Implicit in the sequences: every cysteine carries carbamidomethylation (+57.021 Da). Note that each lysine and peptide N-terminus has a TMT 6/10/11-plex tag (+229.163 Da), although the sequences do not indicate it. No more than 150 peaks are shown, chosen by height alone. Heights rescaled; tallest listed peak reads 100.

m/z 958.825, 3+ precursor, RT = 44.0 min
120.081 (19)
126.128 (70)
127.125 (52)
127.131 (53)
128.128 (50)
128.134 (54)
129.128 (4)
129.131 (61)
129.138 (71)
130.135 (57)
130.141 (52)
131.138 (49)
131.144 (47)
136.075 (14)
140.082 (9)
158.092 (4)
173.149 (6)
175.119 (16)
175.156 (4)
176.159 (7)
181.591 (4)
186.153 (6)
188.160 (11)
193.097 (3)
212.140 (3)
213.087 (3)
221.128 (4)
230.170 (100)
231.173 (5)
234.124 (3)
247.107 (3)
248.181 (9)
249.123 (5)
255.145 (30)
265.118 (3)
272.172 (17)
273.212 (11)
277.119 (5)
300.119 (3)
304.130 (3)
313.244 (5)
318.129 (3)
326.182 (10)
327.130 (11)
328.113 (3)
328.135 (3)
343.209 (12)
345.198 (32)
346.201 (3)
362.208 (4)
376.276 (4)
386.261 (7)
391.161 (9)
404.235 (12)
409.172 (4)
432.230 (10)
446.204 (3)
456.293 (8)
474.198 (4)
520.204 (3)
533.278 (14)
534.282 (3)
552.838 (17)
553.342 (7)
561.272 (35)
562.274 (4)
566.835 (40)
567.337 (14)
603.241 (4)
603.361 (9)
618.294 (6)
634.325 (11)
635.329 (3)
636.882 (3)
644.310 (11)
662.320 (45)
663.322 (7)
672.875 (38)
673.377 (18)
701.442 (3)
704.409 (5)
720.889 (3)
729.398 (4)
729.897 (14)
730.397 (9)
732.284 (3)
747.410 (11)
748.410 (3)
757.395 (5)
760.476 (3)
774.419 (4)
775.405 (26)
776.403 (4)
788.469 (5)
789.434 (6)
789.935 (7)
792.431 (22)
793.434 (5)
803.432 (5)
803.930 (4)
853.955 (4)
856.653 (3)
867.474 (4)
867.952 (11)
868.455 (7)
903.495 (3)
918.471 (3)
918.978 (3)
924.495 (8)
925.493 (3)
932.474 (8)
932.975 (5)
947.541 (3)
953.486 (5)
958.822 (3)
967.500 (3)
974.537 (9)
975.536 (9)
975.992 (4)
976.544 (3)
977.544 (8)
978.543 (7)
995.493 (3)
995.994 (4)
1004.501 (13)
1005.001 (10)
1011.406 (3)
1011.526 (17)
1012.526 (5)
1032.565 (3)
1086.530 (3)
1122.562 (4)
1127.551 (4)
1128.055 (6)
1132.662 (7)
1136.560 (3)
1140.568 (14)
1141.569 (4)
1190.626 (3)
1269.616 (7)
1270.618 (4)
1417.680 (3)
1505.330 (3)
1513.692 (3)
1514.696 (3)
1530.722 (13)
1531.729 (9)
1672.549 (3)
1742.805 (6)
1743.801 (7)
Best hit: DSETLKPDNFEESGYTFIAPR 99%
PTMs: only the fixed ones
Chemical formula: C123[13C]8H198N28[15N]2O42
Theoretical neutral mass: 2873.4489 Da
Explained intensity: 85%
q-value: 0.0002
Protein: Voltage-dependent calcium channel subunit alpha-2/delta-1 (Cacna2d1, P54290)
Organism: Rattus norvegicus
Measured neutral mass: 2873.453 Da
Order not shown by the fragments: P7-D8
Marked peaks:
120.081 → immonium F
126.128 → reporter
127.125 → reporter
127.131 → reporter
128.128 → reporter
128.134 → reporter
129.128 → reporter
129.131 → reporter
129.138 → reporter
130.135 → reporter
130.141 → reporter
131.138 → reporter
131.144 → reporter
136.075 → immonium Y
158.092 → y1-NH3
175.119 → y1
213.087 → PD internal
221.128 → TF-CO internal
230.170 → cleaved tag
231.173 → cleaved tag+i
247.107 → YT-H2O internal
249.123 → TF internal
255.145 → y2-NH3
265.118 → YT internal
272.172 → y2
277.119 → FE internal
300.119 → SET-H2O internal
318.129 → SET internal
326.182 → y3-NH3
327.130 → PDN internal
328.135 → PDN internal+i
343.209 → y3
345.198 → b1
346.201 → b1+i
362.208 → TFI internal
391.161 → NFE internal
404.235 → a2
409.172 → SGYT internal
432.230 → b2
456.293 → y4
474.198 → PDNF internal
520.204 → NFEE internal
533.278 → a3
534.282 → a3+i
561.272 → b3
562.274 → b3+i
566.835 → b6^2
567.337 → b6^2+i
603.241 → PDNFE internal
603.361 → y5
634.325 → a4
635.329 → a4+i
644.310 → b4-H2O
662.320 → b4
663.322 → b4+i
672.875 → b8^2
673.377 → b8^2+i
701.442 → ETLK internal
704.409 → y6
720.889 → b9-H2O^2
729.897 → b9^2
730.397 → b9^2+i
732.284 → PDNFEE internal
747.410 → a5
748.410 → a5+i
757.395 → b5-H2O
775.405 → b5
776.403 → b5+i
803.432 → b10^2
803.930 → b10^2+i
867.474 → y7
867.952 → b11^2
868.455 → b11^2+i
924.495 → y8
925.493 → y8+i
932.474 → b12^2
932.975 → b12^2+i
958.822 → prec^3
975.992 → b13^2
995.493 → b14-H2O^2
995.994 → b14-H2O^2+i
1004.501 → b14^2
1005.001 → b14^2+i
1011.526 → y9
1012.526 → y9+i
1122.562 → y10-H2O
1127.551 → b16-H2O^2
1128.055 → b16-H2O^2+i
1132.662 → b6
1136.560 → b16^2
1140.568 → y10
1141.569 → y10+i
1269.616 → y11
1270.618 → y11+i
1513.692 → y13-NH3
1514.696 → y13-NH3+i
1530.722 → y13
1531.729 → y13+i
1742.805 → y15
1743.801 → y15+i

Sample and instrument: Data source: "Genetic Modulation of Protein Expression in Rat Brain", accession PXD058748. The sample analysed here came from Rattus norvegicus. Sample conditions: material: whole brain. Cleaved with trypsin. The instrument in this experiment was Orbitrap Fusion; ions were fragmented by HCD.